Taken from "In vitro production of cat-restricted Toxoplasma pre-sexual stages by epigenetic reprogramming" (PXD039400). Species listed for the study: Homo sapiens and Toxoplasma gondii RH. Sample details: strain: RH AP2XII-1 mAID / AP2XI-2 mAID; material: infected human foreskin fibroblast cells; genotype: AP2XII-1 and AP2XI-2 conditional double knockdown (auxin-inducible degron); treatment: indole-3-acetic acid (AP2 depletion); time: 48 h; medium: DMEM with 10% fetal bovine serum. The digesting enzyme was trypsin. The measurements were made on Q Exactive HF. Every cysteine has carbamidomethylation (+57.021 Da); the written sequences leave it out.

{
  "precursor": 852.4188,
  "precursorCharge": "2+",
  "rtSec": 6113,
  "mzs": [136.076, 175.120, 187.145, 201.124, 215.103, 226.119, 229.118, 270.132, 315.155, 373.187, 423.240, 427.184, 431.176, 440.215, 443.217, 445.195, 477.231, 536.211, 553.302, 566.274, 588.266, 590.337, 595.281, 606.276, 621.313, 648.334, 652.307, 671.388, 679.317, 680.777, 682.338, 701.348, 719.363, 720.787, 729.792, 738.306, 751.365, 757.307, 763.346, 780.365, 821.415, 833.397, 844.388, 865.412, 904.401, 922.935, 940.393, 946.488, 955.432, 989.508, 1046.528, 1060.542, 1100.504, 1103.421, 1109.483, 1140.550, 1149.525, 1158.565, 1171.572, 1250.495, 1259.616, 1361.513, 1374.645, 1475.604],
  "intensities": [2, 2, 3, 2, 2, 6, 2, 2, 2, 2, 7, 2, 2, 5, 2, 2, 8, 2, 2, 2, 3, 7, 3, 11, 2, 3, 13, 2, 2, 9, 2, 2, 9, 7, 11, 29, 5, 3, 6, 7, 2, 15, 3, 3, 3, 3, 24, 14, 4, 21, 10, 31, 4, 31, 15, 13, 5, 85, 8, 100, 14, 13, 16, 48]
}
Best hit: TLDDAQAGDQVGCLLK 90%
Theoretical neutral mass: 1702.8196 Da | Precursor mass error: +2.0 ppm | Intensity explained: 14% | Bonds covered: 5 of 15 | From protein: Elongation factor Tu (BN1205_072470, B9PLT1) | Location: 421-436 | Order not fixed by the main ion series: T1-D3, A5-Q6, G8-V11, G12-K16
Ion assignments: y10 (1060.54), y9 (989.51), y13 (1374.65), y11-17 (1171.57), y5 (590.34), a2 (187.15), b4-18 (427.18), y12-18(2+) (621.31), y13-17(2+) (679.32), b4 (445.20)
Another precursor seems to contribute: VDIDTPDINIEGSEGK [z=2] - b2 (215.10), b4 (443.22), y5 (477.23), y6 (606.28), y8 (833.40), y9 (946.49), y11 (1158.57), y12 (1259.62)